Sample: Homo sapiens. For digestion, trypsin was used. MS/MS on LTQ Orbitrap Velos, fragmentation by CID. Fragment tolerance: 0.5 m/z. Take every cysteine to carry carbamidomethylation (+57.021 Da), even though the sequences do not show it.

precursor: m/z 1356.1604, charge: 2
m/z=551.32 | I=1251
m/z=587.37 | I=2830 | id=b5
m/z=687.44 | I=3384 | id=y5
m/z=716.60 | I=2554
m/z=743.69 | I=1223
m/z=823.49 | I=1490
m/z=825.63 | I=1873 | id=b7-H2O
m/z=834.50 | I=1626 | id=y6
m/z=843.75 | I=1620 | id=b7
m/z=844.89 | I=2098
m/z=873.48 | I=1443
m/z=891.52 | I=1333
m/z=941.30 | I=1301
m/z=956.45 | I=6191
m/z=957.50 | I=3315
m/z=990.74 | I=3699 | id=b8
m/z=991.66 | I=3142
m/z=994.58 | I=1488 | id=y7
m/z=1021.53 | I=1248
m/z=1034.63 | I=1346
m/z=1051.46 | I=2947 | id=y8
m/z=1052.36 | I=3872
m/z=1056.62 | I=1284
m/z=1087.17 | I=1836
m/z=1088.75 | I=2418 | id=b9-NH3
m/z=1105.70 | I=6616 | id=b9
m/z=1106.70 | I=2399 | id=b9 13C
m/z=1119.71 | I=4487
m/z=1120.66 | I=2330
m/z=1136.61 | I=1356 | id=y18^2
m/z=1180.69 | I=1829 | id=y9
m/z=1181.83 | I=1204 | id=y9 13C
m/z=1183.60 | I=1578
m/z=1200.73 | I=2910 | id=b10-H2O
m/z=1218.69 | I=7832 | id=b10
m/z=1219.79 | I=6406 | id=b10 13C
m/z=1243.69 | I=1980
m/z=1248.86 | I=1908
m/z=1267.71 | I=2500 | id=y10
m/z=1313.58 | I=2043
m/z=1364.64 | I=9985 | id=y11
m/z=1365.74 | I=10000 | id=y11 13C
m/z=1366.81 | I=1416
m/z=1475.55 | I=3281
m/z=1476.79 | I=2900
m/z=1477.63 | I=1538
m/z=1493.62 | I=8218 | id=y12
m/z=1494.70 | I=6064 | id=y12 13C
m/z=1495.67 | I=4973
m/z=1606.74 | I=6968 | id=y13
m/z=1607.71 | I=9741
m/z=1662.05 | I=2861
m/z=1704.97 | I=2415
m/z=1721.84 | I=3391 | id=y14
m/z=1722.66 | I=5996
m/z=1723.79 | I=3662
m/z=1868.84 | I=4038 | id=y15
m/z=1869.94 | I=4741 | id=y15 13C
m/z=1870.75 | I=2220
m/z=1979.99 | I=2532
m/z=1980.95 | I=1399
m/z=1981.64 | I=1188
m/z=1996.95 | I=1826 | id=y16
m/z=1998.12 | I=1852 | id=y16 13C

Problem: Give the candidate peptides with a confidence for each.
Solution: VKLVFQQFDLEPSEGCFYDYVK
ID confidence: very strong

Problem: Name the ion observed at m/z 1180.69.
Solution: mz=1180.69; ion=y9; description=the last 9 residues (EGCFYDYVK), charge 1+